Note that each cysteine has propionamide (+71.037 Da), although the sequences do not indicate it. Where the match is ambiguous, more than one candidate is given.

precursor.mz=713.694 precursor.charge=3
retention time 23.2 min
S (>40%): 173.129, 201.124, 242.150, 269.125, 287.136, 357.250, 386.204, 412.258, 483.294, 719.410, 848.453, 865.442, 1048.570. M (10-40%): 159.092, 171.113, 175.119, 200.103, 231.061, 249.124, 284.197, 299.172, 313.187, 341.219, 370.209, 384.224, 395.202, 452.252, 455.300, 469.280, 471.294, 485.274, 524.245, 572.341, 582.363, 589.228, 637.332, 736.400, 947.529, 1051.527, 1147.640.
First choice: GTQVVGSDM[+15.9949]TVTVEFTNPLK (99%)
Molecular formula: C92H151N23O33S
Calculated monoisotopic mass: 2138.0565 Da
Intensity explained: 51%
Backbone bonds with an ion: 11 of 19
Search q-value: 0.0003
Protein's organism: Homo sapiens
Order not shown by the fragments: G1-Q3, G6-T10, P18-K20
Assignments: 1048.570 y9; 848.453 y7; 287.136 b3; 357.250 y3; 269.125 b3-H2O; 719.410 y6; 201.124 int(TV); 386.204 b4; 173.129 int(TV-CO); 947.529 y8; 384.224 int(QVVG); 572.341 y5; 471.294 y4; 485.274 b5; 249.124 int(FT); 1147.640 y10

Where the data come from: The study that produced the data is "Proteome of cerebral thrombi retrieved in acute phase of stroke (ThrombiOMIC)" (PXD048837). Organism(s): Homo sapiens. Conditions of this sample: material: cerebral thrombus; clinical group: acute ischemic stroke with large vessel occlusion; treatment: mechanical thrombectomy; extract: gel portion 130-40 kDa, in-gel tryptic digest. The digest was prepared with trypsin. Which instrument and fragmentation? Q Exactive and HCD.